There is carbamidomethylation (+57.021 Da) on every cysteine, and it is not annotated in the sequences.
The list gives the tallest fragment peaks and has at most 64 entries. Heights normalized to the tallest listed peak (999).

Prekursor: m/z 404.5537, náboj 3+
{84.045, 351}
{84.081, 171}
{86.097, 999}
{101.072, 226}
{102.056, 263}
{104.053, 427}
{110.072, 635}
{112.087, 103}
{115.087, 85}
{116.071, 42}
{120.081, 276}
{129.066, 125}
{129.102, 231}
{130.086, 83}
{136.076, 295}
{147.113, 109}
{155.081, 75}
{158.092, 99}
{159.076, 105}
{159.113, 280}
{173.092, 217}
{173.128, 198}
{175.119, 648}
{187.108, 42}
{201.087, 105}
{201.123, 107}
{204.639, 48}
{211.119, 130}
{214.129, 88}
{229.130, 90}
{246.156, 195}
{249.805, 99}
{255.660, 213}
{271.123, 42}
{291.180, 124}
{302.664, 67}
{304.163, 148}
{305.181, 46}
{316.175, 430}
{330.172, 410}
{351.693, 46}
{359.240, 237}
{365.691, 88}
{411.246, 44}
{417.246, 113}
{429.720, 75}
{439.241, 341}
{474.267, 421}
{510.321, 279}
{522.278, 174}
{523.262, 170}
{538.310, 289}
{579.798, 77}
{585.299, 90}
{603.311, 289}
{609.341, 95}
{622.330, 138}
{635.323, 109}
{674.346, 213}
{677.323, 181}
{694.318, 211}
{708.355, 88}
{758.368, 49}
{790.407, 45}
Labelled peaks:
| m/z | ion |
|---|---|
| 175.12 | y1 +R |
| 246.16 | y2 +A |
| 359.24 | y3 +I |
| 474.27 | y4 +D |
| 603.31 | y5 +E |
| 674.35 | y6 +A |
| 214.13 | b2 +GR |
| 439.24 | b5 +APG |
| 538.31 | b6 +V |
| 609.34 | b7 +A |
| 158.09 | y1-NH3 |
| 229.13 | y2-NH3 |
| 585.30 | y5-H2O |
| 211.12 | b5-H2O^2 |
| 411.25 | a5 |
| 84.05 | imm(E-H2O) |
| 86.10 | imm(L/I) |
| 102.06 | imm(E) |
| 112.09 | imm(R-NH3) |
Interpretation: GRAPGVAEDIAR (firm)
Molecular formula: C50H86N18O17 | Calculated monoisotopic mass: 1210.6418 Da | Precursor mass error: -2.1 ppm | Intensity explained: 41% | Bond coverage: 8 of 11 | From protein: Glutathione S-transferase domain protein (MXAN_0874, Q1DDY8) | Order not shown by the fragments: G1-R2, A3-G5

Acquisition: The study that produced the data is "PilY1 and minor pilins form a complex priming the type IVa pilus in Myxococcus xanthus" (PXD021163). Organism(s): Myxococcus xanthus DK 1622. Cells lysed in 2% SLS at 95 °C, reduced (TCEP), alkylated (iodoacetamide), acetone precipitated, trypsin digested, C18 desalted; nanoLC C18 120 min gradient on Q Exactive Plus, data-dependent MS/MS, label-free quantification (iBAQ). Recorded for this sample: strain: DK1622 derivative. Proteins were subjected to digestion with trypsin.